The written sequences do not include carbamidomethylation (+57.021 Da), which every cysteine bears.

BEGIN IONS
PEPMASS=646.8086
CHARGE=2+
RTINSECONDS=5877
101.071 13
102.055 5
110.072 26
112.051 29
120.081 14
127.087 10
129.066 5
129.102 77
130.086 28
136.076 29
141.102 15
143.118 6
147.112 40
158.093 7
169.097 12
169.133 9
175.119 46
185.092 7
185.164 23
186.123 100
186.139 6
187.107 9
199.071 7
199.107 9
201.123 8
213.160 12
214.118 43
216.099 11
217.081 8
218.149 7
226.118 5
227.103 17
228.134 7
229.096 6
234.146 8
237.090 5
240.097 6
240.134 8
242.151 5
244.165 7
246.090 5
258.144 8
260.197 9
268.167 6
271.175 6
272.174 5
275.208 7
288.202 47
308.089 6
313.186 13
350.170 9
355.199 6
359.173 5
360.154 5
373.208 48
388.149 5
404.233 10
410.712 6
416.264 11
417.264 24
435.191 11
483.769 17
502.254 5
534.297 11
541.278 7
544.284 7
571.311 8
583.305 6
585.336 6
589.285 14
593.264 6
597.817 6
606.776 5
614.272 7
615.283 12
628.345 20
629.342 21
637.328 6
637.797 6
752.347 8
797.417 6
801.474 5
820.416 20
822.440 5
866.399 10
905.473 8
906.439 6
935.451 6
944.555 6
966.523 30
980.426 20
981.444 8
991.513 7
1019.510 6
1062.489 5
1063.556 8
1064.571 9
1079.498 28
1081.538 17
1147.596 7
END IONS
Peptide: NVVNNYSEPEK
Posterior probability: 0.99
Error: -1.4 ppm
Matched intensity: 37%
From protein: Epsin-2 isoform X1 (epn2, A0AC58J3E6)
Position in protein: 12-22
Species: Danio rerio
Assignments: 102.055 = Imm-E, 129.102 = y1-H2O, 130.086 = y1-NH3, 136.076 = Imm-Y, 147.112 = y1, 186.123 = a2, 214.118 = b2, 258.144 = y2-H2O, 313.186 = b3, 355.199 = y3-H2O, 373.208 = y3, 502.254 = y4, 541.278 = b5, 589.285 = y5, 637.797 = parent-H2O^2, 752.347 = y6, 866.399 = y7, 980.426 = y8, 1062.489 = y9-NH3, 1079.498 = y9

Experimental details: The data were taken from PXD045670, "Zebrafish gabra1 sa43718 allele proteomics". Organism(s): Danio rerio. The protease here was trypsin. The peptides were measured on Q Exactive.